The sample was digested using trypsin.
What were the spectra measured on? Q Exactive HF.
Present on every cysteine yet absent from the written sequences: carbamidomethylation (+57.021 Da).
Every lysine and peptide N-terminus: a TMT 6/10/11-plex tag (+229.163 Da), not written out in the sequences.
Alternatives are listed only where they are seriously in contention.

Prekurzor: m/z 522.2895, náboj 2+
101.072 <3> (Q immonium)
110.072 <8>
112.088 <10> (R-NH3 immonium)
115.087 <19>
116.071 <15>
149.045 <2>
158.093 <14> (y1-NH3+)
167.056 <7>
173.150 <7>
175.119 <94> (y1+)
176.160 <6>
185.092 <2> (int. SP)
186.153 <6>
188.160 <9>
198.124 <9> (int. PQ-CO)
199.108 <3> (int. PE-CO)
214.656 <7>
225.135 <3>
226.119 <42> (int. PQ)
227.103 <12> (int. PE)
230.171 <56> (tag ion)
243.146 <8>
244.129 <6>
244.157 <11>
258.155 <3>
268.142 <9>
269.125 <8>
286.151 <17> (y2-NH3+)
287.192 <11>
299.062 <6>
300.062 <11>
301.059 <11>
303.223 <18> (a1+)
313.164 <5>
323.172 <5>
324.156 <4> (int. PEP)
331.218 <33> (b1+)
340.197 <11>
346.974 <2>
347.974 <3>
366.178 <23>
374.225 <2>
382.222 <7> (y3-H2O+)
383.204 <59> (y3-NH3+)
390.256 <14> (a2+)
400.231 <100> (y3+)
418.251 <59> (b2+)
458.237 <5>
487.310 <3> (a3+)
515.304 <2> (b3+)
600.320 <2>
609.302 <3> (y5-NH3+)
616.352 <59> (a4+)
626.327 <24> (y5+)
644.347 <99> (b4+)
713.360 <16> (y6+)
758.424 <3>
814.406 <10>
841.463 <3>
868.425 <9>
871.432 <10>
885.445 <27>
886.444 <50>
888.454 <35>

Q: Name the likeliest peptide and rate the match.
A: TSPEPQR, 98%

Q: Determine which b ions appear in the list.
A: b1, b2, b3 and b4.

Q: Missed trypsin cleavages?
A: Missed cleavages: none.